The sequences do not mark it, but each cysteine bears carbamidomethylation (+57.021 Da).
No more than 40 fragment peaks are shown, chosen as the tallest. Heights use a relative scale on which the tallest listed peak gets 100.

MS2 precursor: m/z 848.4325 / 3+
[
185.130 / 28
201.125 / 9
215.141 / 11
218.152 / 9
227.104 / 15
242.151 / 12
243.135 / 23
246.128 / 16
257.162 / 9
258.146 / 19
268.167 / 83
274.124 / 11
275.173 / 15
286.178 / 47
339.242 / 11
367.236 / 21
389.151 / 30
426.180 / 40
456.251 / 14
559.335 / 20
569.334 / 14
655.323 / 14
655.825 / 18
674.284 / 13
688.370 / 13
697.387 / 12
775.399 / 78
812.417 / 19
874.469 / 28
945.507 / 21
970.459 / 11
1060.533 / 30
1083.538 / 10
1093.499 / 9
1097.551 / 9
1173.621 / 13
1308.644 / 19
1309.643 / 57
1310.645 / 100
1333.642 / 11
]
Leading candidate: IEVNLQDIN[Deamidated]GICLDAVSEGNIQK
Probability correct: 0.95
Mods: deamidation on N9; Chemical formula: C107H179N29O40S; Precursor error: +6.8 ppm
Peaks accounted for: a(2) 215.141, b(2) 243.135, y(2)-18 257.162, y(2)-17 258.146, y(2) 275.173, int CLD 389.151, b(4) 456.251, b(5) 569.334, y(6) 688.370, b(6) 697.387, y(7) 775.399, b(7) 812.417, y(8) 874.469, y(9) 945.507, y(10) 1060.533, b(10) 1097.551, y(11) 1173.621, y(12) 1333.642

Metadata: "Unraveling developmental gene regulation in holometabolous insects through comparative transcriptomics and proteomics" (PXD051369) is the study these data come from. The sample was taken from Bombyx mori. Sample conditions: material: whole animal; time: egg, freshly laid (white); stage: egg. Digestion enzyme: trypsin. How were the spectra acquired? On Orbitrap Exploris 480, using HCD.